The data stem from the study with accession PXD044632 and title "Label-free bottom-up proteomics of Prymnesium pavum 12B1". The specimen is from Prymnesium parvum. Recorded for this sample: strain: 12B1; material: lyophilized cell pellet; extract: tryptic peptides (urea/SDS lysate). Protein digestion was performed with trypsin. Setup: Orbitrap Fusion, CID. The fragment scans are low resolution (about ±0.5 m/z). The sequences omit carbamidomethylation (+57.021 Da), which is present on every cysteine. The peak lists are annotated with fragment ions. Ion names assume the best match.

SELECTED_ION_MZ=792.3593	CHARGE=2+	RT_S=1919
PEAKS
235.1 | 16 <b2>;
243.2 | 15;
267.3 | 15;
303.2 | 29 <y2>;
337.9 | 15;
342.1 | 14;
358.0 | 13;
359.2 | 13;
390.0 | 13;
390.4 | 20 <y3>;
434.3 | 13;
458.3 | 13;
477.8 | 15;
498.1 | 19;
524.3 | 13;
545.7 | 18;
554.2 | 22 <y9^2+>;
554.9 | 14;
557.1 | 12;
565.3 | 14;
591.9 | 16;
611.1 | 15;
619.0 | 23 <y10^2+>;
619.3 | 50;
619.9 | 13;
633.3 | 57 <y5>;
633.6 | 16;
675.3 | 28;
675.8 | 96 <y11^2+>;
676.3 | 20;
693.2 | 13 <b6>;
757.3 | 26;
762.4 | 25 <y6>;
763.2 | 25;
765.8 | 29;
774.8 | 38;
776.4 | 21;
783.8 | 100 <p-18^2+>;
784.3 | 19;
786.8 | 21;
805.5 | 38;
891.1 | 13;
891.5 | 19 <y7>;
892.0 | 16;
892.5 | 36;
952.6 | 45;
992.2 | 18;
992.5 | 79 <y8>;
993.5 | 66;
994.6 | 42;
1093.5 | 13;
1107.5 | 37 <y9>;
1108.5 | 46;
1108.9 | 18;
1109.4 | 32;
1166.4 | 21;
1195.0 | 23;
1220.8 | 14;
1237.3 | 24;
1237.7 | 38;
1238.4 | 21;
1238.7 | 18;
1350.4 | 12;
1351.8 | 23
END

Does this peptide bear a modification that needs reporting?
No.

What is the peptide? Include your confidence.
AYLEDTEENESKR (confidence 99%)

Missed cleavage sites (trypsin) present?
Missed cleavage count: 1; located after K12.

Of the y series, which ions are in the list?
y2, y3, y5, y6, y7, y8, y9, y10 and y11.

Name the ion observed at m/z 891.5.
The signal at m/z 891.5 is annotated y7: the last 7 residues (EENESKR), charge 1+.

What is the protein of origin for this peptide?
Uncharacterized protein (AB1Y20_003908, A0AB34J558), residues 224 to 236.